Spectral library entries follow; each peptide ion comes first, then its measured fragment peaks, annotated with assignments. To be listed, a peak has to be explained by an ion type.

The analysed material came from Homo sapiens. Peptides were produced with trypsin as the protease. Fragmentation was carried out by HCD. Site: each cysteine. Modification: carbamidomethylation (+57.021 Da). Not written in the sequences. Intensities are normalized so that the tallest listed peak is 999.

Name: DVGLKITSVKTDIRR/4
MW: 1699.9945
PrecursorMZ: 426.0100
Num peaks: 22
175.12 171 y1
187.11 999 a2
215.10 107 b2
222.66 990 y3++
272.13 75 b3
330.70 32 y5++
345.18 32 int(KTD)
394.74 97 y6++
412.30 70 int(GLKI)
439.61 171 y11+++
444.28 65 y7++
487.79 179 y8++
496.31 500 y13+++
529.81 54 y9-NH3++
538.32 583 y9++
571.85 45 b11++
585.85 50 y10-H2O++
594.86 706 y10++
629.36 79 b12++
650.39 39 y11-NH3++
658.91 292 y11++
660.38 42 y5
Confidence: 99%